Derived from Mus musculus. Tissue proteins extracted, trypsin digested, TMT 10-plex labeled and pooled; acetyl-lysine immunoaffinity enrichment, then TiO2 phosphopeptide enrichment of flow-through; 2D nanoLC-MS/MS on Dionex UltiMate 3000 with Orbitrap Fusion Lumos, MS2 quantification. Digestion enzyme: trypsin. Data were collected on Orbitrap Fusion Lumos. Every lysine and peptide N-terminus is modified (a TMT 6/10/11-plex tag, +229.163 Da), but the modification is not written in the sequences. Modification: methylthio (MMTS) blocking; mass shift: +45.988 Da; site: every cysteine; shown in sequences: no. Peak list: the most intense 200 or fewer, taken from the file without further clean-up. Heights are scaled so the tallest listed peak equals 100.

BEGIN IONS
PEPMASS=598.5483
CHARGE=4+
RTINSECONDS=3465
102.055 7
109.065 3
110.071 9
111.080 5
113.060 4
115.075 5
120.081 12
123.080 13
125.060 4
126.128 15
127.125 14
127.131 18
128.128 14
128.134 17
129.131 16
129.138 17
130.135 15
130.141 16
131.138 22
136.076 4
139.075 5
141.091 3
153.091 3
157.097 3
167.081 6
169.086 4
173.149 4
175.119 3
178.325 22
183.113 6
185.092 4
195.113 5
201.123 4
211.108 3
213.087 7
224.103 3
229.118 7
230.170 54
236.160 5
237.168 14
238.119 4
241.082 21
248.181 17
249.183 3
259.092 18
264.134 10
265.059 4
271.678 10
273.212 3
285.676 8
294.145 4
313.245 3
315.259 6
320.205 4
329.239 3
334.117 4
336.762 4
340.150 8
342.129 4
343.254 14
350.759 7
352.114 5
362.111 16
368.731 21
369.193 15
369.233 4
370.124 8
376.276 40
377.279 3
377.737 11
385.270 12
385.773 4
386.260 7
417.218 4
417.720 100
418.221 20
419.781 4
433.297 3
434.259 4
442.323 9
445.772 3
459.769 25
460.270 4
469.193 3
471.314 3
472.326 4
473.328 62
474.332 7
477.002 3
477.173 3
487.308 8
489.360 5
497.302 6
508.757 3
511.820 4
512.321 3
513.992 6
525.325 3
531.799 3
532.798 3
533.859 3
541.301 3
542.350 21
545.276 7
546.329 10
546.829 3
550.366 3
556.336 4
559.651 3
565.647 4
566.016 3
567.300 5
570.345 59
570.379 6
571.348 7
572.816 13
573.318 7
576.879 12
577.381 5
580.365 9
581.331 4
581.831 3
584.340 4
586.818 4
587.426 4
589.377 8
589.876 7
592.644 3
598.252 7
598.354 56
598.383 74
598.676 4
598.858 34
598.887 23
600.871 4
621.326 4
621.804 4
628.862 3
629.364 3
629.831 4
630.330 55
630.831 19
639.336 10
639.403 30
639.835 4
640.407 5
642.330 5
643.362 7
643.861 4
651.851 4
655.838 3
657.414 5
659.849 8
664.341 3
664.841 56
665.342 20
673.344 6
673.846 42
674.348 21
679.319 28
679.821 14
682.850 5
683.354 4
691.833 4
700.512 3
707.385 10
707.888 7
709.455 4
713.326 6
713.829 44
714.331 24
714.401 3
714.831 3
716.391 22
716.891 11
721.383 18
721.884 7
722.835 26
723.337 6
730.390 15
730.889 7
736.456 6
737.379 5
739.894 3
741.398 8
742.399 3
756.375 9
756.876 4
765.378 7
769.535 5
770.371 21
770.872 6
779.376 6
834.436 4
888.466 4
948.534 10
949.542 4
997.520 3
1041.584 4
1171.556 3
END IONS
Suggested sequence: KLS(+79.97)CPEDSLPPS(+79.97)PK - 99%
Formula: C90[13C]12H172N19[15N]3O34P2S2 | Monoisotopic mass: 2390.1637 Da | Share of listed intensity explained: 50% | Bond coverage: 11 of 13 | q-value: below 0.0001
Ions assigned:
102.055 → imm(E)
126.128 → reporter ion
127.125 → reporter ion
127.131 → reporter ion
128.128 → reporter ion
128.134 → reporter ion
129.131 → reporter ion
129.138 → reporter ion
130.135 → reporter ion
130.141 → reporter ion
131.138 → reporter ion
183.113 → internal SL-H2O
195.113 → internal PP
201.123 → internal SL
230.170 → intact tag
237.168 → y2++
265.059 → internal PS(+79.97)
271.678 → y3-H3PO4++
320.205 → y4-H3PO4++
342.129 → internal PED
350.759 → b2++
362.111 → internal PPS(+79.97)
368.731 → y5-H3PO4++
369.193 → y4++
369.233 → y5-H3PO4++ iso1
376.276 → y1+
377.279 → y1+ iso1
385.270 → b3-H3PO4++
385.773 → b3-H3PO4++ iso1
417.720 → y5++
418.221 → y5++ iso1
434.259 → b3++
459.769 → b4-H3PO4++
460.270 → b4-H3PO4++ iso1
473.328 → y2+
474.332 → y2+ iso1
508.757 → b4++
542.350 → y3-H3PO4+
572.816 → b6-H3PO4++
573.318 → b6-H3PO4++ iso1
587.426 → b1+
621.804 → b6++
630.330 → b7-H3PO4++
630.831 → b7-H3PO4++ iso1
639.403 → y4-H3PO4+
640.407 → y4-H3PO4+ iso1
673.846 → b8-H3PO4++
674.348 → b8-H3PO4++ iso1
679.319 → b7++
679.821 → b7++ iso1
700.512 → b2+
713.829 → b8-H2O++
714.331 → b8-H2O++ iso1
714.831 → b8-H2O++ iso2
722.835 → b8++
723.337 → b8++ iso1
730.390 → b9-H3PO4++
730.889 → b9-H3PO4++ iso1
736.456 → y5-H3PO4+
737.379 → y4+
769.535 → b3-H3PO4+
770.371 → b9-H2O++
770.872 → b9-H2O++ iso1
779.376 → b9++
834.436 → y5+